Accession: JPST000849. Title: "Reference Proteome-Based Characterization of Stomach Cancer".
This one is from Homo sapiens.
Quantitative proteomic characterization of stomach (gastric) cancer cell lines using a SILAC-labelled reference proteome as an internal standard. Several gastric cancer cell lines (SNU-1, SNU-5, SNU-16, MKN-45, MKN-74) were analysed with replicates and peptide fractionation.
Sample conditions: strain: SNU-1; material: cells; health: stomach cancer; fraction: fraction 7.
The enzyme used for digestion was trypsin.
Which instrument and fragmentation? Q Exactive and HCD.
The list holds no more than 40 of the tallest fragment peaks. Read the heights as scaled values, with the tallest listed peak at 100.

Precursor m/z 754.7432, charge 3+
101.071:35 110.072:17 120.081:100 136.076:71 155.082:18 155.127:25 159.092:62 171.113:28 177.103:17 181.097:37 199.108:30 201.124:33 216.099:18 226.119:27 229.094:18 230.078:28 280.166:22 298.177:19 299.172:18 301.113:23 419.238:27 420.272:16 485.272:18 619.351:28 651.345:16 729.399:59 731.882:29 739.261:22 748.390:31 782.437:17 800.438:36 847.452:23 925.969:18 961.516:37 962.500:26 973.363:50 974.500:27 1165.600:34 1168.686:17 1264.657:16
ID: LGQSVTTIPTVGFNVETVTYK(+8)
Chance of being right: 0.99
Other contenders: nothing close
Molecular formula: C96[13C]6H164N22[15N]2O33
Calculated monoisotopic mass: 2261.2035 Da
Mass error: +1.9 ppm
Backbone bonds with an ion: 12 of 20
Protein's organism: Homo sapiens
Measured neutral mass: 2261.208 Da
Order not fixed by the main ion series: L1-G2, S4-V5, T6-I8, P9-T10, G12-F13, T17-V18, T19-Y20
Assigned peaks:
101.071 35 immonium Q
110.072 17 unknown
120.081 100 immonium F
136.076 71 immonium Y
155.082 18 unknown
155.127 25 y1
159.092 62 unknown
171.113 28 b2
177.103 17 unknown
181.097 37 int(PT-H2O)
199.108 30 int(PT)
201.124 33 int(VT)
216.099 18 int(QS)
226.119 27 unknown
229.094 18 unknown
230.078 28 unknown
280.166 22 int(PTV-H2O)
298.177 19 int(PTV)
299.172 18 b3
301.113 23 unknown
419.238 27 y3
420.272 16 unknown
485.272 18 b5
619.351 28 y5
651.345 16 unknown
729.399 59 unknown
731.882 29 y13++
739.261 22 unknown
748.390 31 y6
782.437 17 b8-H2O
800.438 36 b8
847.452 23 y7
925.969 18 unknown
961.516 37 y8
962.500 26 unknown
973.363 50 unknown
974.500 27 unknown
1165.600 34 y10
1168.686 17 unknown
1264.657 16 y11